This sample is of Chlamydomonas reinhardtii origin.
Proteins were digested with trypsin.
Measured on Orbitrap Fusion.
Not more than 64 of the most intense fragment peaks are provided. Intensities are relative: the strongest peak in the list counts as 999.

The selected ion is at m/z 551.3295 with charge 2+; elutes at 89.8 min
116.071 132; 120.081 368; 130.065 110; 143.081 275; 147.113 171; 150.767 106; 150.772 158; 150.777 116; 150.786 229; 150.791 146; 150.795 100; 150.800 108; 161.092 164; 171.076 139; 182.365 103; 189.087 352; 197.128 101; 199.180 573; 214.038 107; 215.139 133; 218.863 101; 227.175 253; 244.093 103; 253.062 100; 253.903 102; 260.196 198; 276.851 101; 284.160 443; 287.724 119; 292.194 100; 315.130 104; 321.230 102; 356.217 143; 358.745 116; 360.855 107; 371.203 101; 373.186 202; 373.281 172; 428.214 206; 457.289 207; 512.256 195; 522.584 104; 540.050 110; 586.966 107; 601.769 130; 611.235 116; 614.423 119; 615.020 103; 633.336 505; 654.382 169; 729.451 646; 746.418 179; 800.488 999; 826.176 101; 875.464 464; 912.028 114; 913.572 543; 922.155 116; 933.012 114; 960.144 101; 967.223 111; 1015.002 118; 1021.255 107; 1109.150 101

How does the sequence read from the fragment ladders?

The precursor at m/z 551.3295, charge 2+, has a neutral mass of 1100.644 Da.

For the y series, read from the C-terminus and start from water plus a proton (19.018):
y1 147.113: +128.095 = K
y2 260.196: +113.083 = L/I
y3 373.281: +113.085 = L/I
y5 614.423: +241.142 = a mass that would fit L/I + Q
y6 729.451: +115.028 = D
y7 800.488: +71.037 = A
y8 913.572: +113.084 = L/I
Mass difference, last y ion to MH+: 188.08 = a mass that would fit G + M, or S + T

What the steps support is [gap 188.08]LAD[gap 241.142]LLK; they leave the rest open. Read L as L or I.

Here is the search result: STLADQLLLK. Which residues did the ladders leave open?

The gap of 188.08 is ST, calculated 188.080.
The gap of 241.142 is QL, calculated 241.143.
The peptide's calculated mass is 1100.644 Da.

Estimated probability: 0.99
Peak assignments: [(147.113, "y1"), (161.092, "a2"), (171.076, "b2-H2O"), (189.087, "b2"), (260.196, "y2"), (284.160, "b3-H2O"), (315.130, "ADQ internal"), (373.281, "y3"), (428.214, "LADQ internal"), (457.289, "y8++"), (614.423, "y5"), (729.451, "y6"), (800.488, "y7"), (913.572, "y8")]